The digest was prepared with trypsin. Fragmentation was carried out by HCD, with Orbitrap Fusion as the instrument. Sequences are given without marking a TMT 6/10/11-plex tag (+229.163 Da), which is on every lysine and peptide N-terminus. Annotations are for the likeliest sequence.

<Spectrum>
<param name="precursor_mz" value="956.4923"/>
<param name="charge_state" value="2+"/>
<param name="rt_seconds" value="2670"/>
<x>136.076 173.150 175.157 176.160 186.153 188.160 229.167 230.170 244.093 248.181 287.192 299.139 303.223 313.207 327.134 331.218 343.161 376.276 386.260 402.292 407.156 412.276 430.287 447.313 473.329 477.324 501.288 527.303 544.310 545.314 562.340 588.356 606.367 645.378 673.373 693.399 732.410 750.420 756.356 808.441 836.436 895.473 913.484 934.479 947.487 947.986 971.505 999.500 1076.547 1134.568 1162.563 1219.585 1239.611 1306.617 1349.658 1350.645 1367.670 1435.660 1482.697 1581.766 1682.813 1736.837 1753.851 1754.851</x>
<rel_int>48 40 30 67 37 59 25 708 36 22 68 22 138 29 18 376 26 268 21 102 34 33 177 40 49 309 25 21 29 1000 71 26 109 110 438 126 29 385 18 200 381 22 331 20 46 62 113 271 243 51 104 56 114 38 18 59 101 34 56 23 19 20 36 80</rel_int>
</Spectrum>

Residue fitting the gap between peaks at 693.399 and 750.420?
Spacing 57.021 -> glycine (G), residue mass 57.021.

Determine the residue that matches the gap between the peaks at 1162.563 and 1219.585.
The separation is 57.022, consistent with glycine (G) at residue mass 57.021.

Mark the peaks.
| m/z | ion |
|---|---|
| 376.276 | y1 |
| 477.324 | y2 |
| 606.367 | y3 |
| 693.399 | y4 |
| 750.420 | y5 |
| 913.484 | y6 |
| 1076.547 | y7 |
| 1239.611 | y8 |
| 1367.670 | y9 |
| 1482.697 | y10 |
| 1581.766 | y11 |
| 331.218 | b1 |
| 430.287 | b2 |
| 545.314 | b3 |
| 673.373 | b4 |
| 836.436 | b5 |
| 999.500 | b6 |
| 1162.563 | b7 |
| 1219.585 | b8 |
| 1306.617 | b9 |
| 1435.660 | b10 |
| 588.356 | y3-H2O |
| 732.410 | y5-H2O |
| 895.473 | y6-H2O |
| 1349.658 | y9-H2O |
| 1350.645 | y9-NH3 |
| 412.276 | b2-H2O |
| 527.303 | b3-H2O |
| 303.223 | a1 |
| 402.292 | a2 |
| 645.378 | a4 |
| 808.441 | a5 |
| 971.505 | a6 |
| 1134.568 | a7 |
| 947.487 | p-H2O 2+ |
| 947.986 | p-NH3 2+ |
| 244.093 | internal DQ |
| 299.139 | internal YY-CO |
| 327.134 | internal YY |
| 343.161 | internal VDQ |
| 407.156 | internal DQY |
| 136.076 | Imm-Y |
| 230.170 | cleaved tag |

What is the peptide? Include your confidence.
#1 TVDQYYYGSETK, 99%

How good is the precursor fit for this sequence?
theoretical_mz=956.4907; error=+1.7 ppm.

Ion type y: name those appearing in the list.
y1, y2, y3, y4, y5, y6, y7, y8, y9, y10 and y11.

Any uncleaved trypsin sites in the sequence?
No, none.

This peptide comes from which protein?
Alpha-mannosidase (LManII, Q8IPB7), residues 64 to 75.